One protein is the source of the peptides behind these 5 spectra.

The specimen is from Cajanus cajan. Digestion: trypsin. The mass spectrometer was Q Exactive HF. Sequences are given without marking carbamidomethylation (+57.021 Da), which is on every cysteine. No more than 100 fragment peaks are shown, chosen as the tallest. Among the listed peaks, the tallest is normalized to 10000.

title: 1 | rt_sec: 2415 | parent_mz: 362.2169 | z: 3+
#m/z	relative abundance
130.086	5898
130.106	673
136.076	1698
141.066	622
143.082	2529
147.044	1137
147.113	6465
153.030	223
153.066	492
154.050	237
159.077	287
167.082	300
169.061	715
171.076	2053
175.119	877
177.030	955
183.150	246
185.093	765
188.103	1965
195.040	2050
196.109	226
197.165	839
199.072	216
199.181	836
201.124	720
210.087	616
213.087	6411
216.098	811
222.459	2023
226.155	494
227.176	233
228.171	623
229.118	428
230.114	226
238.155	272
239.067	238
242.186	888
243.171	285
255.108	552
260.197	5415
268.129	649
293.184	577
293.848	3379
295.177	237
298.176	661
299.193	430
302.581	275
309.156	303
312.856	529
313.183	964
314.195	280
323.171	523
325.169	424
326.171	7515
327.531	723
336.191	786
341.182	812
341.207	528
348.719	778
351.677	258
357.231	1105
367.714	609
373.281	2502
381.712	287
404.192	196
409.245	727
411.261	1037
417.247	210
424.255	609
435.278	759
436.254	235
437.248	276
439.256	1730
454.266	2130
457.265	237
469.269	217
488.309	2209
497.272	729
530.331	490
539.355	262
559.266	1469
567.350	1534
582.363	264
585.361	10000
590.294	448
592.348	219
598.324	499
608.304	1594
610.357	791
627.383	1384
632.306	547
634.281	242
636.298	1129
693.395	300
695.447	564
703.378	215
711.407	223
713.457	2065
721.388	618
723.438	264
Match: NTGVKPDILK [0.99]
Peak annotations: 585.361 (y5), 326.171 (int PDI), 147.113 (y1), 130.086 (y1-NH3), 260.197 (y2), 373.281 (y3), 488.309 (y4), 454.266 (int KPDI), 713.457 (y6), 188.103 (a2), 439.256 (int PDIL), 567.350 (y5-H2O), 357.231 (y6^2), 242.186 (y2-H2O), 341.182 (int KPD), 216.098 (b2), 348.719 (y6-NH3^2), 435.278 (y8^2), 293.184 (y5^2), 695.447 (y6-H2O), 255.108 (b3-H2O), 243.171 (y2-NH3), 199.072 (b2-NH3)

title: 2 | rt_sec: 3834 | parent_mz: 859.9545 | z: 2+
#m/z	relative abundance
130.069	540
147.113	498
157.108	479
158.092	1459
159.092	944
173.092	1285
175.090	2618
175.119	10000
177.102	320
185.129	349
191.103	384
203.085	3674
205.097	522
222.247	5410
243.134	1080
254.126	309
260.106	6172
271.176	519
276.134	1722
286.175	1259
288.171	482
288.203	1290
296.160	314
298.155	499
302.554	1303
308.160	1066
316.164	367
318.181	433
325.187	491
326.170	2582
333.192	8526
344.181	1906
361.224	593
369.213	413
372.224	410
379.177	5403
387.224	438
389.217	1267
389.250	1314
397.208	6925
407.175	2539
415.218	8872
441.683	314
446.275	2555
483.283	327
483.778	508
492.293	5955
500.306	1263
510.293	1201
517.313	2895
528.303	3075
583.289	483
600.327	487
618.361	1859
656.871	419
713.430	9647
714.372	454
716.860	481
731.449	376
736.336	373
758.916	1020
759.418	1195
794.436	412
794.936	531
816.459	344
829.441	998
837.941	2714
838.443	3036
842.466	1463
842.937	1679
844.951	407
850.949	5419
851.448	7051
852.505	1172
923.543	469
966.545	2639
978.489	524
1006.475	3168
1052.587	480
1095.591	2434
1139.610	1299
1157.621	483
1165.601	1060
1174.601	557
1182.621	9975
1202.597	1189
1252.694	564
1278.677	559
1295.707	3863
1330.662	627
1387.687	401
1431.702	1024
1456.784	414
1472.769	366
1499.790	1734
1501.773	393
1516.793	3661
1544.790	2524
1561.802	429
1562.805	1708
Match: MAGFLSENRPVQTLR [0.99]
Peak annotations: 175.119 (y1), 1182.621 (y10-NH3), 713.430 (y6), 851.448 (prec-NH3^2), 260.106 (b3), 492.293 (y8^2), 850.949 (prec-H2O^2), 379.177 (a4), 1295.707 (y11-NH3), 203.085 (b2), 1516.793 (a14), 1006.475 (b9), 517.313 (y4), 966.545 (y8-NH3), 175.090 (a2), 407.175 (b4), 1544.790 (b14), 1095.591 (y9-NH3), 1499.790 (y13-NH3), 276.134 (int AGF), 158.092 (y1-NH3), 389.250 (y3), 288.203 (y2), 389.217 (int AGFL), 759.418 (y13^2+i), 1202.597 (b11), 852.505 (y7-NH3), 1431.702 (b13), 758.916 (y13^2), 1330.662 (b12), 1174.601 (a11), 794.936 (y14^2+i), 978.489 (a9), 205.097 (int GF), 271.176 (y2-NH3), 483.778 (y8-NH3^2), 325.187 (int PVQ), 600.327 (y10^2), 157.108 (y1-H2O), 318.181 (int GFL), 656.871 (y11^2), 794.436 (y14^2), 372.224 (y3-NH3), 736.336 (b7), 483.283 (y8-H2O^2), 177.102 (int GF-CO)

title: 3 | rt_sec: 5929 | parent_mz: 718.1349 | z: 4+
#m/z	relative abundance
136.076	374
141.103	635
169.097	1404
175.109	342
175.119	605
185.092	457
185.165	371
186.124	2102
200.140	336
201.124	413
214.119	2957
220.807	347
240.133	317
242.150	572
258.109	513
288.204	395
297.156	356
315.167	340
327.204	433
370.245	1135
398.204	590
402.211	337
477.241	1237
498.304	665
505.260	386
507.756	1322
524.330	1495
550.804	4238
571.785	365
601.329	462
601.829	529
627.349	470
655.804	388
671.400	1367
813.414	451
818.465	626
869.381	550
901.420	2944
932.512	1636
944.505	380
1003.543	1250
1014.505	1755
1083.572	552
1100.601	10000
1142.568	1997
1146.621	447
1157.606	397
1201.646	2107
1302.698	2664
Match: KQIQECNLQIVNVTTPANFFHVLR [0.99]
Peak annotations: 1100.601 (y9), 550.804 (y9^2), 214.119 (int VN), 901.420 (b7), 1302.698 (y11), 1201.646 (y10), 186.124 (int VN-CO), 1142.568 (b9), 1014.505 (b8), 932.512 (y7), 524.330 (y4), 169.097 (int PA), 671.400 (y5), 507.756 (b8^2), 1003.543 (y8), 370.245 (b3), 498.304 (b4), 141.103 (int PA-CO), 818.465 (y6), 175.119 (y1), 242.150 (int QI), 1083.572 (y9-NH3), 601.829 (y10^2+i), 258.109 (int QE), 627.349 (b5), 601.329 (y10^2), 327.204 (int IVN), 201.124 (int VT), 288.204 (y2), 571.785 (b9^2), 297.156 (int NVT-H2O), 315.167 (int NVT), 240.133 (b2-NH3)

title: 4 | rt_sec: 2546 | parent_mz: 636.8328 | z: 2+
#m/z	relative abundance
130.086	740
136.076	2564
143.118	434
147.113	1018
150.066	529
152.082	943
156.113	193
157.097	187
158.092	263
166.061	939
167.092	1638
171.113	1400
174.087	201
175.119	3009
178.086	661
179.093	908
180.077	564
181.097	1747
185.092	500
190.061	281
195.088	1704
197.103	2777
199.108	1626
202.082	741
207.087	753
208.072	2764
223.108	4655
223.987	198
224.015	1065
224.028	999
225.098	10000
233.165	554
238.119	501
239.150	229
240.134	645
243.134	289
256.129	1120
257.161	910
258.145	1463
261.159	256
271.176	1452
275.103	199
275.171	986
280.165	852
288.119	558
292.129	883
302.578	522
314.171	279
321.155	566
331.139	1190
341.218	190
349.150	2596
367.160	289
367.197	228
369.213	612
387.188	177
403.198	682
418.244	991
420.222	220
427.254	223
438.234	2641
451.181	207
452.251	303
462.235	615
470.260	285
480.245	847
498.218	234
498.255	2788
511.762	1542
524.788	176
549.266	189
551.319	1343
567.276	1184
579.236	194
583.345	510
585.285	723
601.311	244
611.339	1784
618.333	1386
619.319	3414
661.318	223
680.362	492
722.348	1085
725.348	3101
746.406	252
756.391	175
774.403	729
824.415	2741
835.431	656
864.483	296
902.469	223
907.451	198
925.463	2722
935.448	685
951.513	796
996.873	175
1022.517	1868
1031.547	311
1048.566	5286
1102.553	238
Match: SHPSALEIYQK [0.99]
Peak annotations: 225.098 (b2), 1048.566 (y9), 498.255 (int PSALE), 197.103 (a2), 438.234 (y3), 136.076 (Y immonium), 611.339 (int PSALEI), 258.145 (y2-NH3), 551.319 (y4), 256.129 (int PSA), 722.348 (b7), 147.113 (y1), 275.171 (y2), 257.161 (y2-H2O), 951.513 (y8), 207.087 (b2-H2O), 130.086 (y1-NH3), 835.431 (b8), 369.213 (int PSAL), 238.119 (int PSA-H2O), 680.362 (y5), 1031.547 (y9-NH3), 864.483 (y7), 314.171 (int ALE), 427.254 (int ALEI), 420.222 (y3-H2O), 524.788 (y9^2)

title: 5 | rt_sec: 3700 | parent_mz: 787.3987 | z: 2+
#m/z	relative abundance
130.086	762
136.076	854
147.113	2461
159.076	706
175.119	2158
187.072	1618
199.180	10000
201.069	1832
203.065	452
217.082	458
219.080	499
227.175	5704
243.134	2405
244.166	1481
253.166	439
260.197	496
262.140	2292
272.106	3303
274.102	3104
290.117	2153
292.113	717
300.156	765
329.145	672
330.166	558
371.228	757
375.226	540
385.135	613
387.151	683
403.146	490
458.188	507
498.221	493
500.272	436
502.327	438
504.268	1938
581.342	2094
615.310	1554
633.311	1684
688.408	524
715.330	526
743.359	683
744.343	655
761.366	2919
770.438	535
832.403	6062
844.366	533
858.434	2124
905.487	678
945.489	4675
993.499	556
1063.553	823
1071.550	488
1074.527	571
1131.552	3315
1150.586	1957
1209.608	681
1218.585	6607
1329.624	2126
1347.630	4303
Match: LLESGELAQEEIDK [0.99]
Peak annotations: 199.180 (a2), 1218.585 (y11), 832.403 (y7), 227.175 (b2), 945.489 (y8), 1347.630 (y12), 1131.552 (y10), 274.102 (int ESG), 761.366 (y6), 147.113 (y1), 243.134 (int LE), 262.140 (y2), 1329.624 (y12-H2O), 504.268 (y4), 633.311 (y5), 187.072 (int GE), 300.156 (int GEL), 130.086 (y1-NH3), 159.076 (int GE-CO), 387.151 (int QEE), 743.359 (y6-H2O), 329.145 (int AQE), 744.343 (y6-NH3), 1074.527 (y9), 330.166 (int LES), 375.226 (y3), 458.188 (int AQEE), 403.146 (int ESGE), 217.082 (int ES), 500.272 (b5)

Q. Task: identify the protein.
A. 2-oxoglutarate dehydrogenase, mitochondrial (KK1_027441, A0A151S7H9).

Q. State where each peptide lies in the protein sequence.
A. MAGFLSENRPVQTLR (183-197), SHPSALEIYQK (442-452), LLESGELAQEEIDK (454-467), NTGVKPDILK (512-521), KQIQECNLQIVNVTTPANFFHVLR (725-748).

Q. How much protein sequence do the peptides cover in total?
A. Covered: 74 of 942 residues = 8%.